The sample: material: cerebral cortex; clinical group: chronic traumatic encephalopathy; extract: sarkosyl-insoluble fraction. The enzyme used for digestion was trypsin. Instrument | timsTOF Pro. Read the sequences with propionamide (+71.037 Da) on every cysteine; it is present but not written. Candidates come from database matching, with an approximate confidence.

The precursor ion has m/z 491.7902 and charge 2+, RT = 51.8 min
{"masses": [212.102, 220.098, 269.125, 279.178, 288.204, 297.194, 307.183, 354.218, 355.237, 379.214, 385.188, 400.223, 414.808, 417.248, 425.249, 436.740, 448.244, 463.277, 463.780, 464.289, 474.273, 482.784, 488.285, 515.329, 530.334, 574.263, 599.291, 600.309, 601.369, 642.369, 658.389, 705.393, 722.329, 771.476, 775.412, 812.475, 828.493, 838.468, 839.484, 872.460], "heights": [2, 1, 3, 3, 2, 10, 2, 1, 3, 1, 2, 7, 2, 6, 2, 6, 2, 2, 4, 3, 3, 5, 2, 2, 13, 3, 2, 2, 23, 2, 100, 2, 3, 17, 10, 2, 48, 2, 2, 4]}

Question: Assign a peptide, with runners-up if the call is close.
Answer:
1. GPGIGAILER	confident, 99%

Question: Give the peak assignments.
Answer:
m/z 212.102: b3
m/z 355.237: internal IGAI
m/z 400.223: y3-NH3
m/z 417.248: y3
m/z 463.277: y9²⁺
m/z 482.784: precursor-H2O²⁺
m/z 530.334: y4
m/z 601.369: y5
m/z 658.389: y6
m/z 771.476: y7
m/z 828.493: y8

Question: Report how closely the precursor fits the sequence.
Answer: Calculated m/z 491.7876 implies an error of +5.2 ppm.